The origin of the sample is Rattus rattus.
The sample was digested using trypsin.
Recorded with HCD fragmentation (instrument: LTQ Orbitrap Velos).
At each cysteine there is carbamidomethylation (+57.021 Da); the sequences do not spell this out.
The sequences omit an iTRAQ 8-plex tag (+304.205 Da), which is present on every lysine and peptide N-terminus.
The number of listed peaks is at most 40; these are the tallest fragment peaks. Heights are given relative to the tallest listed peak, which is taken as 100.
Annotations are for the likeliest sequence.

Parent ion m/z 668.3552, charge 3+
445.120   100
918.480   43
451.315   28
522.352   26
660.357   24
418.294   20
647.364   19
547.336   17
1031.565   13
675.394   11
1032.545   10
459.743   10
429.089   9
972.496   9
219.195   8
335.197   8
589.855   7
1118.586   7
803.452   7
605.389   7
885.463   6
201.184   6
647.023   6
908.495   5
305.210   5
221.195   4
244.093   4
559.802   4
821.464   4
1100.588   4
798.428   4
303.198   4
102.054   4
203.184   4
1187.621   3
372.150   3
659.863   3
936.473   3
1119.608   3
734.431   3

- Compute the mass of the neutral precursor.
  Neutral mass: 2002.044 Da; formula: (m/z − 1.00728) × 3.

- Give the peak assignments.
  451.315 [y1 +K] | 522.352 [y2 +A] | 335.197 [y3++ +M[Oxidation]] | 798.428 [y4 +E] | 885.463 [y5 +S] | 972.496 [y6 +S] | 418.294 [b1 +L] | 547.336 [b2 +E] | 675.394 [b3 +Q] | 803.452 [b4 +Q] | 918.480 [b5 +D] | 1031.565 [b6 +L] | 1118.586 [b7 +S] | 605.389 [y3-CH4SO] | 303.198 [y3-CH4SO++] | 734.431 [y4-CH4SO] | 821.464 [y5-CH4SO] | 908.495 [y6-CH4SO] | 1100.588 [b7-H2O] | 1187.621 [b8-H2O] | 647.023 [precursor-CH4SO+++] | 244.093 [int(QD)] | 372.150 [int(QQD)] | 102.054 [Imm-E] | 305.210 [cleaved tag] | 1119.608 [b7 M+1]

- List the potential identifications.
  LEQQDLSSEM[Oxidation]AK - high, 99%